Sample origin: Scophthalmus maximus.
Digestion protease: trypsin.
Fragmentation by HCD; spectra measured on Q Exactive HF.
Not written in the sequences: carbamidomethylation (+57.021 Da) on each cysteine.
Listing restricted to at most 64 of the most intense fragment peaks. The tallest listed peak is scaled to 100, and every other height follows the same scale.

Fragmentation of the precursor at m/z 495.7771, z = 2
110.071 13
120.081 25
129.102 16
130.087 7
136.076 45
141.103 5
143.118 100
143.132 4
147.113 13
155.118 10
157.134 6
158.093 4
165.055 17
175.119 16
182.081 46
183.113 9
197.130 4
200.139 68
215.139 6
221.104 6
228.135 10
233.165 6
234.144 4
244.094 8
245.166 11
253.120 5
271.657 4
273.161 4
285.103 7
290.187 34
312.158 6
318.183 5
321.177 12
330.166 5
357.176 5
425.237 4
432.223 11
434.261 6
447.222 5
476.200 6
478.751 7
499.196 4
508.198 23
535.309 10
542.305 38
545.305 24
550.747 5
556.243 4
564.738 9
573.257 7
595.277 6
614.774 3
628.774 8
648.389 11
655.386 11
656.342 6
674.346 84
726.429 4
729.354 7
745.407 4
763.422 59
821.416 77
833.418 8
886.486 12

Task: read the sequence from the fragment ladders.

From precursor m/z 495.7771 and charge 2+, the neutral mass comes to 989.540 Da.

y series | from C-terminus | start H2O + H+ (19.018):
y1 147.113: +128.095 = K
y2 234.144: +87.031 = S
y3 321.177: +87.033 = S
y4 434.261: +113.084 = L/I
y5 535.309: +101.048 = T
y6 648.389: +113.080 = L/I
y7 763.422: +115.033 = D
Delta (MH+ - last y): 227.12 = a gap, perhaps A + R, or L/I + N, or Q + V

Reading, N- to C-terminus: [227.12]DLTLSSK (unresolved stretches are given as masses). Leu and Ile weigh the same, so both are written L.

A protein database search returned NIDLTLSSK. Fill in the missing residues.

227.12: NI, 227.127 by calculation
Calculated mass 989.539 Da; observed 989.540 Da.

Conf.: confident, 99%
Ions assigned: a2 (200.139); y7 (763.422); y1-H2O (129.102); y1 (147.113); y3 (321.177); y6 (648.389); b2 (228.135); y5 (535.309); y1-NH3 (130.087); y4 (434.261); DLT-H2O internal (312.158); DLT internal (330.166); y7-H2O (745.407); y2 (234.144)